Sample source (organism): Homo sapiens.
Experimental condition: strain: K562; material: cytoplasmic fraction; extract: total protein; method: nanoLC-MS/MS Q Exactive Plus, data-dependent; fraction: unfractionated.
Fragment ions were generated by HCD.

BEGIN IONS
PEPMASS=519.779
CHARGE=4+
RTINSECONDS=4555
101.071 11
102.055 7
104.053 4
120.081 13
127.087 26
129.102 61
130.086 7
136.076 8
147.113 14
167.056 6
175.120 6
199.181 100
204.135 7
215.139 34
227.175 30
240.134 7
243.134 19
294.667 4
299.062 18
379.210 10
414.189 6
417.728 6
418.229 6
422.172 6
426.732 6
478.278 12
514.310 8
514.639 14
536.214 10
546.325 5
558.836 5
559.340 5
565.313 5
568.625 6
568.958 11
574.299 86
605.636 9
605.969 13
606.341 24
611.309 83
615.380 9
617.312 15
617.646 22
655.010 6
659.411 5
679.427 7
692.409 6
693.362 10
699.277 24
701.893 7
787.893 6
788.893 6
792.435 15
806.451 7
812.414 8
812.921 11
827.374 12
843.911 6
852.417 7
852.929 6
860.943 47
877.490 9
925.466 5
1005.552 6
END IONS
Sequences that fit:
1. IIEPSLRQLAQKYNC[Carbamidomethyl]DK (high)
Modified residues: carbamidomethylation on C15; Molecular formula: C90H150N26O28S; Theoretical neutral mass: 2075.0834 Da; Bonds covered: 9 of 16
Annotation: 101.071 is imm. Q | 102.055 is imm. E | 129.102 is y1-H2O | 130.086 is y1-NH3 | 136.076 is imm. Y | 147.113 is y1 | 199.181 is a2 | 215.139 is int IE-CO | 227.175 is b2 | 243.134 is int IE | 414.189 is y6++ | 422.172 is y3 | 536.214 is y4 | 574.299 is y14+++ | 617.312 is y15+++ | 617.646 is y15+++ iso1 | 655.010 is y16+++ | 699.277 is y5 | 812.414 is y13++ | 812.921 is y13++ iso1 | 827.374 is y6 | 860.943 is y14++ | 925.466 is y15++